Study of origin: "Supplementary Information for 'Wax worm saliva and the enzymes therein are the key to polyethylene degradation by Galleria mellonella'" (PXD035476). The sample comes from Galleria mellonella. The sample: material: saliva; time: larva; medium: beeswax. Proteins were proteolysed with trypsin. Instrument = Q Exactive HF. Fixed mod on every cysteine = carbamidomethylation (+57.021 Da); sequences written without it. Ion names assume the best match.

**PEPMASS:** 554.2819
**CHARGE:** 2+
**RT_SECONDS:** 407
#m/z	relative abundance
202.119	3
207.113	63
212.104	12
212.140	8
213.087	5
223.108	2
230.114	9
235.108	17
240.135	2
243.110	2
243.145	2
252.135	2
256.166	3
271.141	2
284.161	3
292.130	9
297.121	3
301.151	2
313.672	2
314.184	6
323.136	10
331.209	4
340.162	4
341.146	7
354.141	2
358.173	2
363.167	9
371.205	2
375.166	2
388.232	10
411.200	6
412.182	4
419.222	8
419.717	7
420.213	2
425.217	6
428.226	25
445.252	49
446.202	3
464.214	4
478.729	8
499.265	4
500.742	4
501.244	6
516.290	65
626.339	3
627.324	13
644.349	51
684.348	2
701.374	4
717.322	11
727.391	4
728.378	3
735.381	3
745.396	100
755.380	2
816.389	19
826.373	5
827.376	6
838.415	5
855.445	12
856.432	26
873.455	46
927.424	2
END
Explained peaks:
mz,ion
745.40,y8
516.29,y6
207.11,a2
644.35,y7
445.25,y5
873.46,y9
856.43,y9-NH3
428.23,y5-NH3
235.11,b2
627.32,y7-NH3
212.10,int(QT-H2O)
855.45,y9-H2O
388.23,y4
230.11,int(QT)
292.13,int(YQ)
363.17,b3
314.18,y3-NH3
464.21,b4
331.21,y3
340.16,int(QTQ-H2O)
727.39,y8-H2O
499.27,y6-NH3
202.12,int(QT-CO)
446.20,b4-H2O
243.11,int(AGGG)
371.21,y4-NH3
271.14,int(GGGV)
358.17,int(QTQ)
301.15,int(TQA)
Peptide: AYQTQAGGGVR - very high, 99%
Modifications: none | Chemical formula: C46H74N16O16 | Calculated monoisotopic mass: 1106.5469 Da | Mass error: +2.1 ppm | Bond coverage: 7 of 10 | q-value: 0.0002 | Protein match: Uncharacterized protein LOC113509838 (LOC113509838, A0A6J1W8G3) | Residues: 125-135 | Species: Galleria mellonella | Precursor neutral mass: 1106.549 Da